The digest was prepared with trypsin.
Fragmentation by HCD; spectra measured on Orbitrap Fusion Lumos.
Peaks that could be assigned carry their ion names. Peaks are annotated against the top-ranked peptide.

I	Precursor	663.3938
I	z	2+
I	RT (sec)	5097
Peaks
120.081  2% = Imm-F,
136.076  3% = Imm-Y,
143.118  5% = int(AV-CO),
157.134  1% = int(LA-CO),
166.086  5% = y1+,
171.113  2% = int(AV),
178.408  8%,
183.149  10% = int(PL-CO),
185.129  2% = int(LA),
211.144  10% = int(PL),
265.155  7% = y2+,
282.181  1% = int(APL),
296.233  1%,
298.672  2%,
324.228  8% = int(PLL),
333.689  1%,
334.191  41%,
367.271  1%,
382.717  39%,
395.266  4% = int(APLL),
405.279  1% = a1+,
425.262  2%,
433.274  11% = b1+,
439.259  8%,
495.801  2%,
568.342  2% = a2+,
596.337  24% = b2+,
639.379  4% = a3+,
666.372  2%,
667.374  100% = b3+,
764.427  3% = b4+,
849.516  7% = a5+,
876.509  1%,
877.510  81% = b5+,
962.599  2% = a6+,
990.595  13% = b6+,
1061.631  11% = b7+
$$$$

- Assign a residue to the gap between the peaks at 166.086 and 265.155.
  Gap: 99.069 | Match: valine (V) | Residue mass: 99.068

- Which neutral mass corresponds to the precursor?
  That works out to 1324.773 Da: (m/z − 1.00728) × 2.

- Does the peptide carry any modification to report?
  Yes. Modification entry: a TMTpro tag on the N-terminus.

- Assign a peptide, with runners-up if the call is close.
  [TMTpro]-QYAPLLAVF (very strong, 99%)

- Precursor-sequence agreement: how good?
  The calculated m/z equals 663.3931; accordingly, the error equals +1.1 ppm.